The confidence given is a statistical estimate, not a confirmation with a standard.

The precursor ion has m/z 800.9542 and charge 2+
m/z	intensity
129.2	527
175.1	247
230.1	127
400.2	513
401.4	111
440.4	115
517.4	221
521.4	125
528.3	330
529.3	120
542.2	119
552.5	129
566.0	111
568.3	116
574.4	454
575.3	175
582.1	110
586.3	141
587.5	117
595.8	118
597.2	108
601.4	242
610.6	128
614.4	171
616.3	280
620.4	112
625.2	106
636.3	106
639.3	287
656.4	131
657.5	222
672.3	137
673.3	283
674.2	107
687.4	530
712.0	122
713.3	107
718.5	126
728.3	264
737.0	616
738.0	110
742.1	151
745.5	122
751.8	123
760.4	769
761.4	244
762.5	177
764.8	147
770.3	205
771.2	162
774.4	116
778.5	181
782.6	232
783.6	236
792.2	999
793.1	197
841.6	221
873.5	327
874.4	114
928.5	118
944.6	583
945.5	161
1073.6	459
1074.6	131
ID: KVGDKEALSVGTQIR
Assignment confidence: 99%
Mods: none
Chemical formula: C68H121N21O23
Monoisotopic mass: 1599.8944 Da
Share of listed intensity explained: 60%
Source protein: Large ribosomal subunit protein uL22 (rplV, A0ABU5LV94)
What each peak is:
* 792.2 = precursor-H2O 2+
* 760.4 = y7
* 737.0 = y14 2+
* 944.6 = y9
* 687.4 = y13 2+
* 400.2 = b4
* 1073.6 = y10
* 574.4 = y5
* 528.3 = b5
* 873.5 = y8
* 639.3 = b6-H2O
* 673.3 = y6
* 175.1 = y1
* 761.4 = y7 iso1
* 601.4 = y11 2+
* 657.5 = b6
* 517.4 = y4
* 841.6 = b8
* 575.3 = y5 iso1
* 945.5 = y9 iso1
* 1074.6 = y10 iso1
* 656.4 = y6-NH3
* 529.3 = b5 iso1
* 928.5 = b9
* 874.4 = y8 iso1
* 401.4 = b4 iso1
* 674.2 = y6 iso1

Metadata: Species listed for the study: Rhizobium sp. Leaf68 and Sphingomonas sp. Leaf257. enzyme=trypsin. Recorded with HCD fragmentation (instrument: Orbitrap Fusion). Fragment m/z values are accurate only to about 0.5.